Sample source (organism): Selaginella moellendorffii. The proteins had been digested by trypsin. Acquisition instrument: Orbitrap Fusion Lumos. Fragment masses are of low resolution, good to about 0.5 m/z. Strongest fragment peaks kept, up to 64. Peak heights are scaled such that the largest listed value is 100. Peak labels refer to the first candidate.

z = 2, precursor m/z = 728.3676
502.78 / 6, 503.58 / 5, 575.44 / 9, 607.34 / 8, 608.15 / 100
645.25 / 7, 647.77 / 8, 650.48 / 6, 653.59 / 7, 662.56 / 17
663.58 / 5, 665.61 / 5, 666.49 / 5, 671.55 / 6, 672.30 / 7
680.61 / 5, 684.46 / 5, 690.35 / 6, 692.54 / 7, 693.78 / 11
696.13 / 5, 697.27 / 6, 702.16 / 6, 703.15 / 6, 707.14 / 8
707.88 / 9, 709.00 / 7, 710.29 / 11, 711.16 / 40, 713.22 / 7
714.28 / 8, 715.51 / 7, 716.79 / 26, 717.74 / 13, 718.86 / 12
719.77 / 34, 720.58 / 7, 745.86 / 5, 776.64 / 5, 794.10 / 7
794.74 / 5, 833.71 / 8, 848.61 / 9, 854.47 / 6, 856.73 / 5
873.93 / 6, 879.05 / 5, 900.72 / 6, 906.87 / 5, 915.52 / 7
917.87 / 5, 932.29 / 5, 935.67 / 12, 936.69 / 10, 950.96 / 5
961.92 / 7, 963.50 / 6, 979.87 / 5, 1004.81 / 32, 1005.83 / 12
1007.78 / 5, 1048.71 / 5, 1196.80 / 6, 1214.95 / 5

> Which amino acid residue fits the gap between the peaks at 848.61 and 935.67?
The two peaks differ by 87.06; this matches serine (S), residue mass 87.03.

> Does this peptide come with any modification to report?
No, none to report.

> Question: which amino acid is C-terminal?
R = arginine.

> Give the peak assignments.
575.44	y5
662.56	y6
848.61	y7
935.67	y8
1048.71	y9
794.74	b6
776.64	b6-H2O
719.77	parent-H2O^2
663.58	y6 M+1

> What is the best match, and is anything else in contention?
IFFISWSPDTSR
Probability correct: 0.99
Other candidates: none found

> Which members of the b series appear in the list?
b6.

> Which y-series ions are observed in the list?
y5, y6, y7, y8 and y9.